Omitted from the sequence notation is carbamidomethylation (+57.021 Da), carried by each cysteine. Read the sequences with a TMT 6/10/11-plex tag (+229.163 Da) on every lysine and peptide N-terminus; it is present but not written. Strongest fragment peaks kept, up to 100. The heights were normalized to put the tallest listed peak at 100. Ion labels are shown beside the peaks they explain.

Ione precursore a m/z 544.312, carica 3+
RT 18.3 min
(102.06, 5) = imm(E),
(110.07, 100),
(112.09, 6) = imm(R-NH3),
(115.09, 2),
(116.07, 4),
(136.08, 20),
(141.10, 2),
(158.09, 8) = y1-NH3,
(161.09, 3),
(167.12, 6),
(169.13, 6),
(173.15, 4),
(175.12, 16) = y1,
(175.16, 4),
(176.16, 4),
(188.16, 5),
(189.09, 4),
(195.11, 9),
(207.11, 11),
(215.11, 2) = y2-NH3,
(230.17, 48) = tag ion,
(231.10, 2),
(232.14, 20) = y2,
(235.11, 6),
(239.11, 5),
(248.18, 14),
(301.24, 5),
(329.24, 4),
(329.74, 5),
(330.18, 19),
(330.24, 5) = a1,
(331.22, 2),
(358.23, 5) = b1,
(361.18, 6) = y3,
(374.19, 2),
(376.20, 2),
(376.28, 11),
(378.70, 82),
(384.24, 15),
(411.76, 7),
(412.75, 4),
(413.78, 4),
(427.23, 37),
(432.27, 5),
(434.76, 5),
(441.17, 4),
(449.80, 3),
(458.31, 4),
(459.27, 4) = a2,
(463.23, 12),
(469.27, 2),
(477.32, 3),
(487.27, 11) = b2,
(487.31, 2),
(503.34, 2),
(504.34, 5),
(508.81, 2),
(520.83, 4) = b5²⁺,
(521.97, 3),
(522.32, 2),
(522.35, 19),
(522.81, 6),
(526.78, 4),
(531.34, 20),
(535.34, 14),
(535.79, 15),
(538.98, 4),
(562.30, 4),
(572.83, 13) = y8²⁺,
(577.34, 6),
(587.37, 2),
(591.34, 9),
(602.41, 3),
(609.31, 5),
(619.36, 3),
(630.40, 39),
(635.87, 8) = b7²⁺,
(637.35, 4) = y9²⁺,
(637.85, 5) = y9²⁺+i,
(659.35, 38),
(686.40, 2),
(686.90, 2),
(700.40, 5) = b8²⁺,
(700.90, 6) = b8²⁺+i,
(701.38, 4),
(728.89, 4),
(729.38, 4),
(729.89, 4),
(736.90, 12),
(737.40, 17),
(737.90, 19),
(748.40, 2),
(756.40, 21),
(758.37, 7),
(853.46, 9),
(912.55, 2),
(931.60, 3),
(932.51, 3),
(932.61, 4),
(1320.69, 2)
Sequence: QEPVKTEEGR
Conf.: probable
Runners-up: none close
Calculated mass: 1629.9092 Da | Cleavages seen: 6 of 9 | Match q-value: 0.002 | Protein: Rho-related GTP-binding protein RhoA-D (rhoca, I3IZQ1) | Protein positions: 136-145 | Observed mass: 1629.914 Da

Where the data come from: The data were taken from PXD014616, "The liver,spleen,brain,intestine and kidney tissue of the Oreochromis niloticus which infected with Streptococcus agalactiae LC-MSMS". Biological source: Oreochromis niloticus niloticus. Sample details: fraction: 5. The protease here was trypsin. Spectra from Q Exactive, fragmentation method HCD.